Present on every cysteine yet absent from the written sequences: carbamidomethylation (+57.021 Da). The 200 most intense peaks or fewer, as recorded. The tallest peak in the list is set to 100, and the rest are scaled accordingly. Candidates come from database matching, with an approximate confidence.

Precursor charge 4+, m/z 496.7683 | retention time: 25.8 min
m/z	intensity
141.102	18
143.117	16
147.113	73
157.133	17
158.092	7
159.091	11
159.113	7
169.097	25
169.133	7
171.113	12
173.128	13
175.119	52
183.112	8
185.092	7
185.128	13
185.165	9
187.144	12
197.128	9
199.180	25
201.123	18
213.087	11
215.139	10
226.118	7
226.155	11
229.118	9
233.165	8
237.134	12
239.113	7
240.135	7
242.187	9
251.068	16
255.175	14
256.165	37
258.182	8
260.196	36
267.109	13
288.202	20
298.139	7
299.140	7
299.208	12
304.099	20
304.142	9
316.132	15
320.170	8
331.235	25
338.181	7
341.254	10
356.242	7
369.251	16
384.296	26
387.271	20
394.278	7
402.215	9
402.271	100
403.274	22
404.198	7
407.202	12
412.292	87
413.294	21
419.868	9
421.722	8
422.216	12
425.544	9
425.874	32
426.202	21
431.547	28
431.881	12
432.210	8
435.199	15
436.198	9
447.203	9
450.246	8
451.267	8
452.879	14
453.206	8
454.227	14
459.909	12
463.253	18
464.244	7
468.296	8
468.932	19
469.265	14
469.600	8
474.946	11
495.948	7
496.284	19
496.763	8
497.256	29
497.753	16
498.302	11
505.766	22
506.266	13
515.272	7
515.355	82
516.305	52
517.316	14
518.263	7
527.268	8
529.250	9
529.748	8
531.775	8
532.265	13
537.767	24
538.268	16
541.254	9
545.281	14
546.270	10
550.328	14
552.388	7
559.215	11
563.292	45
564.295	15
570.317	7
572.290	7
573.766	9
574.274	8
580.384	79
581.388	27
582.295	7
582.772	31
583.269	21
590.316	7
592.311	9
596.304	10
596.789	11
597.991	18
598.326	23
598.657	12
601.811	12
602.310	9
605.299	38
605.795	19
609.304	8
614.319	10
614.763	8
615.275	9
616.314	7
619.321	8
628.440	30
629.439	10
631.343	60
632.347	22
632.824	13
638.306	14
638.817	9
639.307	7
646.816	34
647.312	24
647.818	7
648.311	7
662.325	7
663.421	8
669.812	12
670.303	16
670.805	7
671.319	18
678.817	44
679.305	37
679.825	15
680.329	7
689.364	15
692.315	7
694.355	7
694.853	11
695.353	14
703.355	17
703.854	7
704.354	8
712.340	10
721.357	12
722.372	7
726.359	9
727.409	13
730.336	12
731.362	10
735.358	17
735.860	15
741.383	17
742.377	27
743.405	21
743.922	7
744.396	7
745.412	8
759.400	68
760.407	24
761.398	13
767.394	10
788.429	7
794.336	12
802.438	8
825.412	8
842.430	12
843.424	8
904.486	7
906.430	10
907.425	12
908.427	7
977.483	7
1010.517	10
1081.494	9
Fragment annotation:
147.113: y1
260.196: y2
331.235: y3
402.271: y4
515.355: y5
258.182: y5^2
628.440: y6
619.321: y16^3
226.155: b2
563.292: b5
605.299: b10^2
678.817: b11^2
452.879: b11^3
735.358: b12^2
242.187: y2-18
545.281: b5-18
546.270: b5-17
531.775: b9-18^2
532.265: b9-17^2
596.789: b10-17^2
669.812: b11-18^2
670.303: b11-17^2
726.359: b12-18^2
256.165: internal IAA
298.139: internal PAE
369.251: internal IIAA
435.199: internal PAEH
518.263: internal PKYE
794.336: internal PKYEEM[+15.9949]
403.274: y4 isotope
436.198: internal PAEH isotope
564.295: b5 isotope
605.795: b10^2 isotope
629.439: y6 isotope
670.805: b11-17^2 isotope
735.860: b12^2 isotope
Sequence: KPAEHPKYEEM[+15.9949]IIAAIK (almost certain)
Mods: oxidation on M11
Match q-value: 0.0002

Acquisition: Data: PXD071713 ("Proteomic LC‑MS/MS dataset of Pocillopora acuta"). organism=Pocillopora acuta. The sample: material: whole larvae (pool of 10); time: planula larva. Digestion protease: trypsin. How were the spectra acquired? On Q Exactive HF, using HCD.